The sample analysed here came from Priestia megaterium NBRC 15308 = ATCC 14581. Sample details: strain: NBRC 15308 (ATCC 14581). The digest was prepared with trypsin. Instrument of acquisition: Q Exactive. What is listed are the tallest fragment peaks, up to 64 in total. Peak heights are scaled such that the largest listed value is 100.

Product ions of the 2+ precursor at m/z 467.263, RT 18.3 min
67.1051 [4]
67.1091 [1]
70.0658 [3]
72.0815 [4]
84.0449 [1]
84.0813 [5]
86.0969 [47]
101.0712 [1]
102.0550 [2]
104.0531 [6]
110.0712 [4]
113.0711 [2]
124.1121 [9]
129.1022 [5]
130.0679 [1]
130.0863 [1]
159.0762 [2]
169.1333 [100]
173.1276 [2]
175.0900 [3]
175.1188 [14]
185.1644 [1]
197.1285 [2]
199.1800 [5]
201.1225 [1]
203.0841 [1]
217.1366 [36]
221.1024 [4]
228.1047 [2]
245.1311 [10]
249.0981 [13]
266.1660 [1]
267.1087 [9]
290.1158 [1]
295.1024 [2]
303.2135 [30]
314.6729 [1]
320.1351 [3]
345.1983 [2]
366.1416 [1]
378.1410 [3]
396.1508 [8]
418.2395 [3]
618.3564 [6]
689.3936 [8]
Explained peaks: 175.1188 (y1), 303.2135 (y2), 418.2395 (y3), 266.1660 (y4^2+), 618.3564 (y5), 689.3936 (y6), 345.1983 (y6^2+), 245.1311 (b2), 217.1366 (a2), 159.0762 (int(AS)), 173.1276 (int(SL-CO)), 175.0900 (int(MA-CO)), 201.1225 (int(SL)), 203.0841 (int(MA)), 290.1158 (int(MAS)), 84.0813 (Imm-K-NH3), 86.0969 (Imm-L/I), 104.0531 (Imm-M)
Interpretation: LMASLDKR
Reliability: 99%
Runners-up: none
Backbone bonds with an ion: 6 of 7 | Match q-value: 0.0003 | Protein's organism: Priestia megaterium | Observed mass: 932.511 Da